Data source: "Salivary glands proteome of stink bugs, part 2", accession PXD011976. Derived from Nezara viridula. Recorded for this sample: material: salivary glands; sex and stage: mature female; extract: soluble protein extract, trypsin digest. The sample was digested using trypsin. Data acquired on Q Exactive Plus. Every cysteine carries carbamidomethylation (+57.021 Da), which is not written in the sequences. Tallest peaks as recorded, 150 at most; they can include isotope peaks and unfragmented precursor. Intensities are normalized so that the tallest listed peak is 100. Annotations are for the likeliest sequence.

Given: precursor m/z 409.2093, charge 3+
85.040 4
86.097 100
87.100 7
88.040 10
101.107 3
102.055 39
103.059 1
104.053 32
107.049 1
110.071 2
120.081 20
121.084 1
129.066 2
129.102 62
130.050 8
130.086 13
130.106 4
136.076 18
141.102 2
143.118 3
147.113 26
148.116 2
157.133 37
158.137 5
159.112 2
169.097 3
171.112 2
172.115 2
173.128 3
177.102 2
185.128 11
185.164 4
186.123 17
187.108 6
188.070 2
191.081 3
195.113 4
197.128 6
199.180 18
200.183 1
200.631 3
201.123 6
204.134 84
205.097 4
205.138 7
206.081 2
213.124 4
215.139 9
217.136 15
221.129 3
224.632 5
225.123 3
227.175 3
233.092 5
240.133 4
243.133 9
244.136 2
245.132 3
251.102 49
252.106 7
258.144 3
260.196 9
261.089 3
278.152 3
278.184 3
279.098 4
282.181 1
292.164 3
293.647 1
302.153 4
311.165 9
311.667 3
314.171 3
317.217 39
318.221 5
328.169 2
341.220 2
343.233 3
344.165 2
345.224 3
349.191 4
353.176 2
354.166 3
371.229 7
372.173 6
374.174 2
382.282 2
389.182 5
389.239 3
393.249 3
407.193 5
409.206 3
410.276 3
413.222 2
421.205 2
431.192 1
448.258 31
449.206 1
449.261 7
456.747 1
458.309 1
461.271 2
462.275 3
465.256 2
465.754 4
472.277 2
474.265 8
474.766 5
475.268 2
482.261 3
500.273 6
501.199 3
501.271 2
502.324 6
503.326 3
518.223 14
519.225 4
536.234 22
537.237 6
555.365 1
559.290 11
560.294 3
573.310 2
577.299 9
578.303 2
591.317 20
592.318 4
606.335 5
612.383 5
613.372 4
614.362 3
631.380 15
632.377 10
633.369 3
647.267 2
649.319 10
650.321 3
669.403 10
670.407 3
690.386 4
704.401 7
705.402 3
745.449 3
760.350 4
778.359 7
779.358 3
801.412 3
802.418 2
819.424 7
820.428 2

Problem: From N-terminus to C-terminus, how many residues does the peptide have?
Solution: The peptide is 10 residues long.

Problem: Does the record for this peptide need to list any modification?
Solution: The answer is no.

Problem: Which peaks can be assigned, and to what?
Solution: 147.113 (y1), 204.134 (y2), 317.217 (y3), 159.112 (y3^2), 448.258 (y4), 224.632 (y4^2), 577.299 (y5), 690.386 (y6), 819.424 (y7), 474.265 (y8^2), 279.098 (b2), 407.193 (b3), 536.234 (b4), 649.319 (b5), 778.359 (b6), 129.102 (y1-H2O), 130.086 (y1-NH3), 186.123 (y2-H2O), 187.108 (y2-NH3), 559.290 (y5-H2O), 801.412 (y7-H2O), 465.256 (y8-H2O^2), 465.754 (y8-NH3^2), 261.089 (b2-H2O), 389.182 (b3-H2O), 518.223 (b4-H2O), 760.350 (b6-H2O), 88.040 (a1), 251.102 (a2), 409.206 (p^3), 143.118 (IG-CO internal), 171.112 (IG internal), 215.139 (EL-CO internal), 217.136 (MI-CO internal), 225.123 (EL-H2O internal), 240.133 (KE-H2O internal), 243.133 (EL internal), 245.132 (MI internal), 258.144 (KE internal), 292.164 (YK internal), 302.153 (MIG internal), 371.229 (KEL internal), 374.174 (LEM internal), 421.205 (YKE internal), 431.192 (EMIG internal), 500.273 (KELE internal), 86.097 (Imm-L/I), 101.107 (Imm-K), 102.055 (Imm-E), 104.053 (Imm-M), 136.076 (Imm-Y), 87.100 (Imm-L/I 13C), 103.059 (Imm-E 13C), 130.106 (y1-H2O 13C), 148.116 (y1 13C), 205.138 (y2 13C), 244.136 (EL internal 13C), 252.106 (a2 13C), 318.221 (y3 13C), 449.261 (y4 13C), 474.766 (y8^2 13C), 475.268 (y8^2 13C2), 519.225 (b4-H2O 13C), 537.237 (b4 13C), 560.294 (y5-H2O 13C), 578.303 (y5 13C), 650.321 (b5 13C), 779.358 (b6 13C), 802.418 (y7-H2O 13C), 820.428 (y7 13C)

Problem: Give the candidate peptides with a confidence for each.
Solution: DYKELEMIGK [99%]
Probable co-eluting peptide: LIEIAMK (2+, m/z 409.25): 227.175 (b2), 278.152 (y2), 349.191 (y3), 462.275 (y4), 591.317 (y5), 704.401 (y6)